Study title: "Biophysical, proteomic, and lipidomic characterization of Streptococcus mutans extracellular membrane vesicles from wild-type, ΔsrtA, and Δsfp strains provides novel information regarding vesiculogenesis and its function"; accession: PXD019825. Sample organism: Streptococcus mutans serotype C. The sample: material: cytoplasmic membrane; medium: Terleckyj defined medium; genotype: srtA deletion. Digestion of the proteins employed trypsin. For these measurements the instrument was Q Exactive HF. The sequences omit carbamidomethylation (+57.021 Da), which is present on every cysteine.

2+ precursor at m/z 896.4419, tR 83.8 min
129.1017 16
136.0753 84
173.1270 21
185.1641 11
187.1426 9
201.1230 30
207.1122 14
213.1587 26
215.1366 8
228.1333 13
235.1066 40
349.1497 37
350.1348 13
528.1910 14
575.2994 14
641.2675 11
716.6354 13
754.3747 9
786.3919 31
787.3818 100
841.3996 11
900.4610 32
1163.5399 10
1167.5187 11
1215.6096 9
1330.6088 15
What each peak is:
  129.1017 y1-H2O
  136.0753 imm(Y)
  173.1270 int(TV-CO)
  185.1641 int(VI-CO)
  201.1230 int(TV)
  207.1122 a2
  213.1587 int(VI)
  228.1333 int(NL)
  235.1066 b2
  349.1497 b3
  528.1910 int(PDAEN[Deamidated])
  575.2994 y5
  787.3818 y7
  900.4610 y8
  1215.6096 y11
Best match: YANLDDTVIPDAEN[Deamidated]LK
Probability correct: 0.80
Could also be: something unlisted 0.20